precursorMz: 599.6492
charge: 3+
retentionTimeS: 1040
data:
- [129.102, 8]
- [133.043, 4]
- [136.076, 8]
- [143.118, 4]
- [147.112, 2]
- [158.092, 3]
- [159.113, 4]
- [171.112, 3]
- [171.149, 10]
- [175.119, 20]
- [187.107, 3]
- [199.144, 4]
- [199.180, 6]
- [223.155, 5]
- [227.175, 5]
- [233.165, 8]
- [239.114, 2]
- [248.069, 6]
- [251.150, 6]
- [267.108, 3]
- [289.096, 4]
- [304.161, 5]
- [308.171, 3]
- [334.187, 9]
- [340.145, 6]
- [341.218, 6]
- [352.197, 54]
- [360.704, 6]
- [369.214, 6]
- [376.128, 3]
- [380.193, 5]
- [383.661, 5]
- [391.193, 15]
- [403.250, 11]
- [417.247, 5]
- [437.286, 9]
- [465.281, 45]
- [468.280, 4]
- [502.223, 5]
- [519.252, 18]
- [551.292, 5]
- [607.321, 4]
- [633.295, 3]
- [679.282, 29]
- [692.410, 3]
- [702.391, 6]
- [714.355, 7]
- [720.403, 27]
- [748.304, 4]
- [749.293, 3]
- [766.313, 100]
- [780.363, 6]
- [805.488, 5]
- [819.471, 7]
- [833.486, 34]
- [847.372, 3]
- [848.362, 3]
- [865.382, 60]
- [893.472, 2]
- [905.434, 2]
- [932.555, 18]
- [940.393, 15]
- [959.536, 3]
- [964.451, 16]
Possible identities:
- ITHIPTGIVVSC(+57.02)QSER: 99%
Theoretical neutral mass: 1795.9251 Da; Mass error: +0.4 ppm; Matched intensity: 83%; Cleavages seen: 11 of 15; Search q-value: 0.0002; Species: Acetivibrio thermocellus; Neutral mass: 1795.926 Da
Peaks accounted for: {"133.043": "Imm-C(cam)", "143.118": "int GI-CO", "158.092": "y1-NH3", "159.113": "int VS-CO", "171.112": "int GI", "171.149": "int VV-CO", "175.119": "y1", "187.107": "int VS", "199.144": "int VV", "223.155": "int HI-CO", "239.114": "int TH", "248.069": "int SC(+57.02)", "251.150": "int HI", "289.096": "int C(+57.02)Q", "304.161": "y2", "334.187": "b3-H2O", "340.145": "y5++", "352.197": "b3", "360.704": "b7++", "369.214": "int IPTG", "376.128": "int SC(+57.02)Q", "383.661": "y6++", "391.193": "y3", "417.247": "b8++", "437.286": "a4", "465.281": "b4", "468.280": "int PTGIV", "502.223": "y4-NH3", "519.252": "y4", "679.282": "y5", "692.410": "a7", "702.391": "b7-H2O", "720.403": "b7", "748.304": "y6-H2O", "749.293": "y6-NH3", "766.313": "y6", "805.488": "a8", "833.486": "b8", "847.372": "y7-H2O", "848.362": "y7-NH3", "865.382": "y7", "932.555": "b9", "964.451": "y8"}

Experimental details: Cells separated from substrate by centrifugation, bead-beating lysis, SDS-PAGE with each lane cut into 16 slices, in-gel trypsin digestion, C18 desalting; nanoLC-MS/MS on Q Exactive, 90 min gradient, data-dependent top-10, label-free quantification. Recorded for this sample: organism: SEM1b microbial consortium (Ruminiclostridium thermocellum, Coprothermobacter proteolyticus, Methanothermobacter thermautotrophicus and others); material: cells from culture; medium: spruce cellulose medium; time: 13 h. enzyme=trypsin. Measured on Q Exactive (HCD).